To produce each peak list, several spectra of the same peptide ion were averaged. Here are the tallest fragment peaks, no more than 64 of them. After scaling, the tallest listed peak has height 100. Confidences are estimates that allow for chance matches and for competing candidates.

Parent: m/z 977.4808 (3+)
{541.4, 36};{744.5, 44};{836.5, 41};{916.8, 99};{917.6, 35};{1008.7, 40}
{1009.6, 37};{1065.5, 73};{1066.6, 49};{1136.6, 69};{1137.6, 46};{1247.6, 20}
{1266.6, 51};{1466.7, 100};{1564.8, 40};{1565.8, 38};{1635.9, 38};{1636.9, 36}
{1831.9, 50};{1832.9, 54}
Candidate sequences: {"SEASLANAVAGQPVAVSIEAGGDNFQHYK": 0.90}
Modifications: none | Chemical formula: C127H196N36O44 | Bonds covered: 7 of 28 | Order not fixed by the main ion series: S1-A8, V9-Q12, P13-V14, V16-E19, G21-D23, N24-K29
Annotated peaks:
m/z 744.5: b(8)
m/z 836.5: y(6)
m/z 916.8: y(17)²⁺
m/z 1065.5: y(9)
m/z 1066.6: y(9)+i
m/z 1136.6: y(10)
m/z 1137.6: y(10)+i
m/z 1247.6: y(11)-H2O
m/z 1564.8: y(14)
m/z 1565.8: y(14)+i
m/z 1635.9: y(15)
m/z 1636.9: y(15)+i
m/z 1831.9: y(17)
m/z 1832.9: y(17)+i

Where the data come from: The specimen is from Zea mays. Fragmentation used: HCD. MS2 resolution: low (0.5 m/z tolerance).